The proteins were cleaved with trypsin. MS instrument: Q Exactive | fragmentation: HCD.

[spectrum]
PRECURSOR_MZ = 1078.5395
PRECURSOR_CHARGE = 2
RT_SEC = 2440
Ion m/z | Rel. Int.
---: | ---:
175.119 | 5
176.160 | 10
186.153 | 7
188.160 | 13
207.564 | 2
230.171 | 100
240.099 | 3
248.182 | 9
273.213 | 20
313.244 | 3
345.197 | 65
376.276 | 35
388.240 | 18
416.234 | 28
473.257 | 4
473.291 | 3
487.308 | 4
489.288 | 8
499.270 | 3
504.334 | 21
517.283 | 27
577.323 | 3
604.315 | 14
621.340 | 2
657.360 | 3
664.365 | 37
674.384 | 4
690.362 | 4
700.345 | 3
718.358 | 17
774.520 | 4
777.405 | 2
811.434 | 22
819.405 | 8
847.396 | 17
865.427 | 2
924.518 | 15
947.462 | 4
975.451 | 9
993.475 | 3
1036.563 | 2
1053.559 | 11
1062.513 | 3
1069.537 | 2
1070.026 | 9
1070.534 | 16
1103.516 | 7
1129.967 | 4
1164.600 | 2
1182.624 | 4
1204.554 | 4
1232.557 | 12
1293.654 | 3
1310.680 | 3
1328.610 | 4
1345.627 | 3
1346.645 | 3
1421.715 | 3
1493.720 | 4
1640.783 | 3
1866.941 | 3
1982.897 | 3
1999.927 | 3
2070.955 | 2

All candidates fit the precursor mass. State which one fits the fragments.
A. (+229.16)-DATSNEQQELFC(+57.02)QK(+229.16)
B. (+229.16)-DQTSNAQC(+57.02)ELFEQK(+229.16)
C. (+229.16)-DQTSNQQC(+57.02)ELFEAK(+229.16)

A fits best. Match counts for b and y ions: 15 for A, 6 for B and 3 for C.

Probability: 99%
Labelled peaks: intact tag 230.171, b1 345.197, y1 376.276, a2 388.240, b2 416.234, y2-17 487.308, a3 489.288, b3-18 499.270, y2 504.334, b3 517.283, b4 604.315, y3 664.365, a5 690.362, b5-18 700.345, b5 718.358, y4 811.434, a6 819.405, b6 847.396, y5 924.518, a7 947.462, b7 975.451, y6 1053.559, precursor-18^2+ 1069.537, precursor-17^2+ 1070.026, precursor-17^2+ isotope 1070.534, b8 1103.516, y7-17 1164.600, b9 1232.557, b10-17 1328.610